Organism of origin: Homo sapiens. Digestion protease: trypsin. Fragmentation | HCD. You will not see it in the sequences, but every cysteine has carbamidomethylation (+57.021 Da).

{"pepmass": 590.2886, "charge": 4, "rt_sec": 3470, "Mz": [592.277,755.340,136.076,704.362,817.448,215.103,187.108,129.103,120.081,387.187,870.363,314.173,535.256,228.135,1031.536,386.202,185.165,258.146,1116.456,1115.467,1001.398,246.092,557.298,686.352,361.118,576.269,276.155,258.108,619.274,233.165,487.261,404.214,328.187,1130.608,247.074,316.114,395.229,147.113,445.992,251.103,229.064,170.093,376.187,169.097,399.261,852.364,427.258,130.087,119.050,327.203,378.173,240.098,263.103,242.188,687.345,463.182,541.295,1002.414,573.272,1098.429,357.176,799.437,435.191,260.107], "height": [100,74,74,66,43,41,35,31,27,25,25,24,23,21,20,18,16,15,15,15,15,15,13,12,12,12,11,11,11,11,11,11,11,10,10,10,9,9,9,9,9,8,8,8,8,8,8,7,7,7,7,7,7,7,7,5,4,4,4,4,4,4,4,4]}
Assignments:
147.113 y1
276.155 y2
404.214 y3
535.256 y4
592.277 y5
755.340 y6
378.173 y6(2+)
870.363 y7
1001.398 y8
242.188 b2
557.298 b5
704.362 b6
817.448 b7
1031.536 b9
1130.608 b10
129.103 y1-H2O
130.087 y1-NH3
258.146 y2-H2O
386.202 y3-H2O
387.187 y3-NH3
852.364 y7-H2O
1098.429 y9-NH3
686.352 b6-H2O
687.345 b6-NH3
799.437 b7-H2O
187.108 internal VD-CO
215.103 internal VD
228.135 internal IN
240.098 internal QE-H2O
246.092 internal NM
247.074 internal MD
258.108 internal QE
260.107 internal MQ
263.103 internal DF
314.173 internal VDV
316.114 internal AED
327.203 internal VIN
328.187 internal IVD
361.118 internal NMD
376.187 internal DFI
427.258 internal IVDV
463.182 internal AEDF
120.081 imm. F
136.076 imm. Y
Best candidate: LKAEDFIVDVINMDYGMQEK (firm, 99%)
Modified residues: none
Calculated monoisotopic mass: 2357.1283 Da
Precursor mass error: -1.3 ppm
Taxon: Homo sapiens
Stretches of unproven order: L1-K2, A3-D5, V8-D9, I11-N12